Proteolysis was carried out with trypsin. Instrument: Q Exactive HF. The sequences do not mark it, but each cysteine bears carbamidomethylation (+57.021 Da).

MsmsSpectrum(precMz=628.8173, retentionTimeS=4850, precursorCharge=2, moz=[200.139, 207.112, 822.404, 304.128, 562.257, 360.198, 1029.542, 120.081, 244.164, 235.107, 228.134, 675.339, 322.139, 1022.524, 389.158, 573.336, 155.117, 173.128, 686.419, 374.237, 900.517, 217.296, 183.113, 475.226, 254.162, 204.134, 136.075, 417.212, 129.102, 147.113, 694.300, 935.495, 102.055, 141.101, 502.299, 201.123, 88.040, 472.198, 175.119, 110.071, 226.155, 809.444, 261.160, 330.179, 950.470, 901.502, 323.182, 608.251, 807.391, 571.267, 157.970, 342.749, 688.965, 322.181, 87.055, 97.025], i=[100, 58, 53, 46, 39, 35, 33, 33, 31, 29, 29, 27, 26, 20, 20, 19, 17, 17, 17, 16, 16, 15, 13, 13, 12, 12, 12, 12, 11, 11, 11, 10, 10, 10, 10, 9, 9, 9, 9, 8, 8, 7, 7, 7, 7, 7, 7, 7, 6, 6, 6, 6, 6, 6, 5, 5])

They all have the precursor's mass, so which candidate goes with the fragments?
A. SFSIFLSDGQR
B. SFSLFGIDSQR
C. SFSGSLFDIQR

SFSIFLSDGQR, listed as A. Compare the matched b and y ions: 10 for A, 7 for B and 5 for C.

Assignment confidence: 99%
Labelled peaks: imm D at 88.040, imm F at 120.081, internal SI-CO at 173.128, y1 at 175.119, internal SI-H2O at 183.113, internal SI at 201.123, a2 at 207.112, b2 at 235.107, internal IF at 261.160, b3-H2O at 304.128, b3 at 322.139, y3 at 360.198, b4-H2O at 417.212, y4 at 475.226, y5 at 562.257, y6 at 675.339, y7 at 822.404, y8 at 935.495, y9 at 1022.524